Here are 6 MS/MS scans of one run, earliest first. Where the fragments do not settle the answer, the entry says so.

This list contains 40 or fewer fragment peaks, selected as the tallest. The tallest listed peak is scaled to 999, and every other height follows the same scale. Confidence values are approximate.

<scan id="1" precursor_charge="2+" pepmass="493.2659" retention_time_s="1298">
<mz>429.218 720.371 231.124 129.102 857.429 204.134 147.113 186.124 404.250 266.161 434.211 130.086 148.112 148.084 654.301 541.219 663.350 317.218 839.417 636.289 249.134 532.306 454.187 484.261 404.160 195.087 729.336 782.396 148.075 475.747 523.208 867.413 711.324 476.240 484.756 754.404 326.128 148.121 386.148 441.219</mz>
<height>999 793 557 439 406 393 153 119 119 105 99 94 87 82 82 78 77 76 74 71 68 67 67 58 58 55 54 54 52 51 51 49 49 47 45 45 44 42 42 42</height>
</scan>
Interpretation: KHGMQSLGK, confident
Molecular formula: C41H72N14O12S
Neutral mass: 984.517 Da
Explained peaks:
m/z 129.102: y1-H2O
m/z 130.086: y1-NH3
m/z 147.113: y1
m/z 186.124: y2-H2O
m/z 195.087: internal-HG
m/z 204.134: y2
m/z 249.134: b2-NH3
m/z 266.161: b2
m/z 317.218: y3
m/z 326.128: internal-HGM
m/z 404.160: internal-GMQS
m/z 404.250: y4
m/z 429.218: y8 2+
m/z 454.187: internal-HGMQ
m/z 484.261: prec-H2O 2+
m/z 484.756: prec-NH3 2+
m/z 532.306: y5
m/z 663.350: y6
m/z 720.371: y7
m/z 754.404: a7
m/z 782.396: b7
m/z 839.417: b8
m/z 857.429: y8

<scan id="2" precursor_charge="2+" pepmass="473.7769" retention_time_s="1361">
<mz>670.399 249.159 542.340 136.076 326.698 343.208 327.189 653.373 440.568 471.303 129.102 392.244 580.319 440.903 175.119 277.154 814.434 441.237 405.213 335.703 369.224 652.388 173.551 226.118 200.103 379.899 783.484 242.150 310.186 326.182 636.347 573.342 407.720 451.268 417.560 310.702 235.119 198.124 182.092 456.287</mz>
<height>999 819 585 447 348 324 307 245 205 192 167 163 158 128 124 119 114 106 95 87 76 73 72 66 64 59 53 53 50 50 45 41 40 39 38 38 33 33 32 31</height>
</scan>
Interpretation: YIQAKPAR, confident
Molecular formula: C43H71N13O11
Neutral mass: 945.539 Da
Explained peaks:
m/z 136.076: immonium Y
m/z 175.119: y1
m/z 200.103: internal-QA
m/z 242.150: internal-IQ
m/z 249.159: a2
m/z 277.154: b2
m/z 326.182: y3-NH3
m/z 327.189: y6-NH3 2+
m/z 335.703: y6 2+
m/z 343.208: y3
m/z 392.244: y7 2+
m/z 405.213: b3
m/z 471.303: y4
m/z 542.340: y5
m/z 653.373: y6-NH3
m/z 670.399: y6
m/z 783.484: y7

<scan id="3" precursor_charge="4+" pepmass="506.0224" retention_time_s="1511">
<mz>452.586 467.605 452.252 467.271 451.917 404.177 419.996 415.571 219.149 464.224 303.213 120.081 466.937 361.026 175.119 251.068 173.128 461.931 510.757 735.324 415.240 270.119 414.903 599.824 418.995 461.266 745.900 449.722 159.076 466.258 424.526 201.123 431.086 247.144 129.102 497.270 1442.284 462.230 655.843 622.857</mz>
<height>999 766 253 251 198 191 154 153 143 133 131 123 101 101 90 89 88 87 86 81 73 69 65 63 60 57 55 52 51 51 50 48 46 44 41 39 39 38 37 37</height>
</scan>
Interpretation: TGSITAGTPVHPHHLPDKR, possible
Neutral mass: 2020.060 Da
Explained peaks:
m/z 159.076: b2
m/z 175.119: y1
m/z 303.213: y2
m/z 745.900: y13 2+

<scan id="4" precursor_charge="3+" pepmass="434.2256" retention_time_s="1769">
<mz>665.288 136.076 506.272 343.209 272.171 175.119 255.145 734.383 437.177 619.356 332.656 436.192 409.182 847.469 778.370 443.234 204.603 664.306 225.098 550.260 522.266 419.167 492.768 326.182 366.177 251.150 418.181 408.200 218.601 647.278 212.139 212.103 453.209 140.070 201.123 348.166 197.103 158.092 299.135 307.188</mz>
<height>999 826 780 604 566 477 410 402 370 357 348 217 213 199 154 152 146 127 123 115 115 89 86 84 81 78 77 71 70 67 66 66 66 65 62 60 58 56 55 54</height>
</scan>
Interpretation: QTSHLDLYAPR, confident
Molecular formula: C57H89N17O18
Neutral mass: 1299.655 Da
Explained peaks:
m/z 136.076: immonium Y
m/z 158.092: y1-NH3
m/z 175.119: y1
m/z 197.103: internal-SH-CO
m/z 212.103: b2-H2O
m/z 218.601: b4-H2O 2+
m/z 225.098: internal-SH
m/z 251.150: internal-HL
m/z 255.145: y2-NH3
m/z 272.171: y2
m/z 299.135: b3-H2O
m/z 326.182: y3-NH3
m/z 332.656: b6-H2O 2+
m/z 343.209: y3
m/z 366.177: internal-HLD
m/z 436.192: b4-H2O
m/z 437.177: b4-NH3
m/z 453.209: internal-SHLD
m/z 492.768: y8 2+
m/z 506.272: y4
m/z 550.260: b5-NH3
m/z 619.356: y5
m/z 664.306: b6-H2O
m/z 665.288: b6-NH3
m/z 734.383: y6
m/z 778.370: b7-NH3
m/z 847.469: y7

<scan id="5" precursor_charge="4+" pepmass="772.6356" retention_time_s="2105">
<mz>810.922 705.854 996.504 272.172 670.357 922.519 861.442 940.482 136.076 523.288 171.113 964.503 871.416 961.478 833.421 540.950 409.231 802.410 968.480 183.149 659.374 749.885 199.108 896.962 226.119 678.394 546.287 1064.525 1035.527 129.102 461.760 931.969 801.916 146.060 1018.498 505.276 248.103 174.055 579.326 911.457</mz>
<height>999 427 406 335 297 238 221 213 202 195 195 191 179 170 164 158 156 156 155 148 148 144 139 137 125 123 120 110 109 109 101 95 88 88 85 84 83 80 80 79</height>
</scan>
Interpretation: VKVEGDNEPQPSAPREEGM[+15.9949]VPFVFVGTR, possible
Neutral mass: 3086.513 Da
Explained peaks:
m/z 461.760: y8 2+
m/z 579.326: y5
m/z 678.394: y6
m/z 871.416: b8
m/z 922.519: y8
m/z 964.503: y18-CH4SO 2+
m/z 996.504: y18 2+

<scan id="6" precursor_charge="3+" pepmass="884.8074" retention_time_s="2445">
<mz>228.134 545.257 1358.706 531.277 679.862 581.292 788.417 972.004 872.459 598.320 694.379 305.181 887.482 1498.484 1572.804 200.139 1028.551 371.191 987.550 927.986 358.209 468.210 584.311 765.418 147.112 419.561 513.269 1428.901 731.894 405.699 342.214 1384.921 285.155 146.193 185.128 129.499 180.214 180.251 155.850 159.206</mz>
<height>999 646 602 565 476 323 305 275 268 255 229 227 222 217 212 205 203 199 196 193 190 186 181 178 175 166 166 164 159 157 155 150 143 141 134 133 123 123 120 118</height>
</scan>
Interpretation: LNLGEAIAQGIVDPSSTVVKEPETGK, probable
Molecular formula: C115H194N30O41
Neutral mass: 2651.400 Da
Explained peaks:
m/z 147.112: y1
m/z 185.128: internal-AI
m/z 200.139: a2
m/z 228.134: b2
m/z 285.155: internal-NLG
m/z 305.181: y3
m/z 371.191: internal-LGEA
m/z 513.269: y5-H2O
m/z 531.277: y5
m/z 581.292: b6-NH3
m/z 598.320: b6
m/z 679.862: y13 2+
m/z 694.379: b7-NH3
m/z 765.418: b8-NH3
m/z 788.417: y7
m/z 887.482: y8
m/z 1358.706: y13
m/z 1572.804: y15

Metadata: The proteins underwent trypsin digestion. Mass spectrometer used: Orbitrap Fusion.